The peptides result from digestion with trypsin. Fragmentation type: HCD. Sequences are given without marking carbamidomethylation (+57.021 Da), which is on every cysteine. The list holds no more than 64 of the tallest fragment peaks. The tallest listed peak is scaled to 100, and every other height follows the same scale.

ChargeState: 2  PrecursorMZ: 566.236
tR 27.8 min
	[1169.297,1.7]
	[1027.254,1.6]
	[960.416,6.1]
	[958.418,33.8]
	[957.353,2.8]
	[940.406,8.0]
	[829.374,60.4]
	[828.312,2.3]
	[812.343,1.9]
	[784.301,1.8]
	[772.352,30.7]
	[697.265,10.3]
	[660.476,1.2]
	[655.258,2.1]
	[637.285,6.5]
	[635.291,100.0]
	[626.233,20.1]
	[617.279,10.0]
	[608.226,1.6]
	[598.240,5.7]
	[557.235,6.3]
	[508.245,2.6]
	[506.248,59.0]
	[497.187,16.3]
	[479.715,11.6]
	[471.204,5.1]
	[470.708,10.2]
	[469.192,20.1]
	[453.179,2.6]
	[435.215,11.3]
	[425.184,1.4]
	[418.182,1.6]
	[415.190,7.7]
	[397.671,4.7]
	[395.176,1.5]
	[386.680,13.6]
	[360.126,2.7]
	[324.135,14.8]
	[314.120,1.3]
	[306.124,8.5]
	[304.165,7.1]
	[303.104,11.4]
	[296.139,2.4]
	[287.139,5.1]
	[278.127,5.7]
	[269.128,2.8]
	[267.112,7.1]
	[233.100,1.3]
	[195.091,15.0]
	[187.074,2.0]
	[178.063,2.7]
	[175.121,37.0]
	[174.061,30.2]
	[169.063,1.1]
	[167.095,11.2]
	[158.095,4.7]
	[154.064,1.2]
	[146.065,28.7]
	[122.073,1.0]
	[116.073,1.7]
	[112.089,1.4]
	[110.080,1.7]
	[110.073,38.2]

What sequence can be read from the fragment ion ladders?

The neutral mass is 1130.457 Da for the 2+ precursor at m/z 566.236.

y fragments, read from the C-terminus, starting with one water and one proton (19.018):
y1 175.121: +156.103 = R
y2 304.165: +129.044 = E
y4 506.248: +202.083 = possibly A + M, or T + T (order not shown)
y5 635.291: +129.043 = E
y6 772.352: +137.061 = H
y7 829.374: +57.022 = G
y8 958.418: +129.044 = E
Final y -> MH+: 173.05 = M with the terminal +42.01

b ladder from the N-terminus, baseline proton = 1.007:
b1 174.061: +173.054 = M with the terminal +42.01
b2 303.104: +129.043 = E
b3 360.126: +57.022 = G
b4 497.187: +137.061 = H
b5 626.233: +129.046 = E
b6 697.265: +71.032 = A
b7 828.312: +131.047 = M
b8 957.353: +129.041 = E
Last b -> MH+ - H2O (whole peptide): 156.10 = R

Calculated mass 1130.448 Da; matched peptide [Acetyl]-MEGHEAMER.

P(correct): 0.99
Annotated peaks:
Imm-H: 110.073
Imm-R-NH3: 112.089
a1: 146.065
y1-NH3: 158.095
internal GH-CO: 167.095
internal EG-H2O: 169.063
b1: 174.061
y1: 175.121
internal EG: 187.074
internal GH: 195.091
internal HE: 267.112
y2-NH3: 287.139
b2: 303.104
y2: 304.165
internal EGH-H2O: 306.124
internal EGH: 324.135
b3: 360.126
y6 2+: 386.680
internal GHEA: 395.176
y7 2+: 415.190
y3-NH3: 418.182
internal EGHE: 453.179
a4: 469.192
y8-H2O 2+: 470.708
y8-NH3 2+: 471.204
y8 2+: 479.715
b4: 497.187
y4: 506.248
precursor-H2O 2+: 557.235
a5: 598.240
b5-H2O: 608.226
y5-H2O: 617.279
b5: 626.233
y5: 635.291
b6: 697.265
y6: 772.352
y7-NH3: 812.343
b7: 828.312
y7: 829.374
y8-H2O: 940.406
b8: 957.353
y8: 958.418